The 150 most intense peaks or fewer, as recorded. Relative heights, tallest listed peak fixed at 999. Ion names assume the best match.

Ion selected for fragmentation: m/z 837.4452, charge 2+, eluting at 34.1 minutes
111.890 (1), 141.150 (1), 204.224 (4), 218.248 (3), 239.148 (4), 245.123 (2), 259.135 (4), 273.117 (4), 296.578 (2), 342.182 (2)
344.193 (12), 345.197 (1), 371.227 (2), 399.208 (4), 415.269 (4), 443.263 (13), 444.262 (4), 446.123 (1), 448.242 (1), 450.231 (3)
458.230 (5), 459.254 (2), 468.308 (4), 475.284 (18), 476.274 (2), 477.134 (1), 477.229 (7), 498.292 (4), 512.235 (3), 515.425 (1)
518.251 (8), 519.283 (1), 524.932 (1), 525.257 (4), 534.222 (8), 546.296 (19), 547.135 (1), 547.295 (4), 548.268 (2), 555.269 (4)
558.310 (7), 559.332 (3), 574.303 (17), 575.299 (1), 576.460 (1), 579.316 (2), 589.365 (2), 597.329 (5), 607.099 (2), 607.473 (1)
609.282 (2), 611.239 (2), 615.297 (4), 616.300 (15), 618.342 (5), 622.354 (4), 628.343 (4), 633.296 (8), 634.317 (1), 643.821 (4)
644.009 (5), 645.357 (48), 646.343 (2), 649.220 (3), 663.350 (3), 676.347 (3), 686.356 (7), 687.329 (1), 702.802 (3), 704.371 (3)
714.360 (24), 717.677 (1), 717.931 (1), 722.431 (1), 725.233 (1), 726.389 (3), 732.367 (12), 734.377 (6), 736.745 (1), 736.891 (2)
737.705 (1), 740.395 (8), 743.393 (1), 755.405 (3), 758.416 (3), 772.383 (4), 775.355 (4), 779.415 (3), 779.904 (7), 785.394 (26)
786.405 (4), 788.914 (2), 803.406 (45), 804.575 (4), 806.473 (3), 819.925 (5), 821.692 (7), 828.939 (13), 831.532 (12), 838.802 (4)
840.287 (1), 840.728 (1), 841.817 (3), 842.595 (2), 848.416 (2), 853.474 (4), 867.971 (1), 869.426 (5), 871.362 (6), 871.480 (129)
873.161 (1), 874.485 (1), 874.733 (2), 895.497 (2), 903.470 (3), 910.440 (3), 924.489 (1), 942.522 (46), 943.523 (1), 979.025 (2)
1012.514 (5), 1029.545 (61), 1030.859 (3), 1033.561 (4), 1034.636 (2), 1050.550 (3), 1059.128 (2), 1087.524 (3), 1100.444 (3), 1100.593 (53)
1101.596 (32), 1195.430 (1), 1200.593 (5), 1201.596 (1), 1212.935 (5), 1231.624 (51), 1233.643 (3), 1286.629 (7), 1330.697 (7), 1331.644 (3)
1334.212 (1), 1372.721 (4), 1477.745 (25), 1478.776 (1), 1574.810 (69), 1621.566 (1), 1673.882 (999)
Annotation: 475.284 y4; 871.480 y8; 942.522 y9; 1029.545 y10; 1100.593 y11; 1231.624 y12; 1330.697 y13; 1477.745 y14; 1574.810 y15; 344.193 b3; 443.263 b4; 574.303 b5; 732.367 b7; 803.406 b8; 1286.629 b13; 371.227 y3-NH3; 853.474 y8-H2O; 1012.514 y10-NH3; 714.360 b7-H2O; 785.394 b8-H2O; 415.269 a4; 704.371 a7; 828.939 p-NH3^2+; 1673.882 p; 633.296 internal PFVMAS; 345.197 b3 iso1; 444.262 b4 iso1; 943.523 y9 iso1; 1101.596 y11 iso1
Assignment: VPFVMASAPEGLSLQK [99%]
Modifications: none
Chemical formula: C76H124N18O22S
Error: -6.0 ppm
Explained intensity: 80%
Backbone bonds with an ion: 10 of 15
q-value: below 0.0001
From protein: 2,3-bisphosphoglycerate-independent phosphoglycerate mutase (PDIGIT_LOCUS12049, A0A9W4XPI4)
Taxon: Periconia digitata
Observed mass: 1672.876 Da

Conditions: In terms of species, the sample is from Periconia digitata. Experimental condition: strain: Y3 (CNCM I-4278); material: mycelium. The digest was prepared with trypsin. For these measurements the instrument was timsTOF Pro.